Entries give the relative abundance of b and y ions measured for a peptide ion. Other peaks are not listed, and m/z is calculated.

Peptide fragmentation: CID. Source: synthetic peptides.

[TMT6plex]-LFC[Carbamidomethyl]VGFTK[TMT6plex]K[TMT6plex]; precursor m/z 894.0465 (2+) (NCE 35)
{343.254, 29.00} <b1+>;
{376.276, 20.00} <y1+>;
{490.323, 29.00} <b2+>;
{491.328, 12.00} <y4++>;
{519.839, 7.00} <y5++>;
{569.373, 6.00} <y6++>;
{649.389, 8.00} <y7++>;
{650.353, 60.01} <b3+>;
{706.412, 21.00} <b8++>;
{722.923, 31.01} <y8++>;
{733.534, 24.00} <y2+>;
{749.422, 36.01} <b4+>;
{806.443, 27.00} <b5+>;
{834.581, 32.01} <y3+>;
{953.512, 15.00} <b6+>;
{981.650, 18.99} <y4+>;
{1038.671, 100.00} <y5+>;
{1054.559, 10.00} <b7+>;
{1137.740, 34.01} <y6+>;
{1297.770, 39.99} <y7+>;
{1411.817, 12.00} <b8+>;
{1444.839, 46.00} <y8+>

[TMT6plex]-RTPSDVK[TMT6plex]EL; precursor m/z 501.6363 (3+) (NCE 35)
{193.639, 1.00} <b1++>;
{244.163, 3.00} <b2++>;
{336.206, 3.00} <b4++>;
{386.271, 3.00} <b1+>;
{393.719, 100.00} <b5++>;
{443.253, 6.00} <b6++>;
{487.319, 35.01} <b2+>;
{618.402, 12.00} <y3+>;
{621.882, 4.00} <b7++>;
{686.403, 2.00} <b8++>;
{717.471, 32.01} <y4+>;
{786.431, 4.00} <b5+>;
{832.498, 2.00} <y5+>;
{1016.583, 2.00} <y7+>